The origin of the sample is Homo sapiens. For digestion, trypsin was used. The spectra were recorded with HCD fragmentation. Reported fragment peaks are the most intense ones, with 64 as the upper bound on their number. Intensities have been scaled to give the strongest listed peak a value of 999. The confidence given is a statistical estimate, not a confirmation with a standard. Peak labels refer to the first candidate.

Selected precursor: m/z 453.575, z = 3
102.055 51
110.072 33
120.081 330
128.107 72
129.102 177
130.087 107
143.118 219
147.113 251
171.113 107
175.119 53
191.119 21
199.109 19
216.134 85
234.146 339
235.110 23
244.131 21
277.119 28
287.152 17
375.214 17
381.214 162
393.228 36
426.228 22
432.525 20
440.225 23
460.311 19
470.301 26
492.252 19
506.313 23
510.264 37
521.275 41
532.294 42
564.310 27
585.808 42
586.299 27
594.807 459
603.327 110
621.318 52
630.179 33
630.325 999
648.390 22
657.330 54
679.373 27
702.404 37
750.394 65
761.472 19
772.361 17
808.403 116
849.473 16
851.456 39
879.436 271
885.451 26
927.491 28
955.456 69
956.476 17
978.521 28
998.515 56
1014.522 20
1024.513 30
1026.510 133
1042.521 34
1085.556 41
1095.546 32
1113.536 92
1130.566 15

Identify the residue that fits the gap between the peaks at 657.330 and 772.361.
The observed gap, 115.031, agrees with the residue mass of aspartate (D), 115.027.

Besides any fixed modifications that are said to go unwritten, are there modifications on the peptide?
No, none to report.

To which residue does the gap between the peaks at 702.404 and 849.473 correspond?
The separation is 147.069, consistent with phenylalanine (F) at residue mass 147.068.

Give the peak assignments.
mz,ion
102.06,imm E
120.08,imm F
129.10,y1-H2O
130.09,y1-NH3
143.12,a2
147.11,y1
171.11,b2
216.13,y2-H2O
234.15,y2
235.11,internal FS
277.12,internal FE
375.21,internal AFR
381.21,y3
492.25,y4-H2O
510.26,y4
521.28,y8 2+
532.29,internal FRLD
585.81,y9-H2O 2+
586.30,y9-NH3 2+
594.81,y9 2+
621.32,y10-H2O 2+
630.33,y10 2+
657.33,y5
702.40,b6
772.36,y6
849.47,b7
885.45,y7
978.52,b8
1024.51,y8-NH3

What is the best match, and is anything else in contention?
1) VAFRLDFEFSK (99%)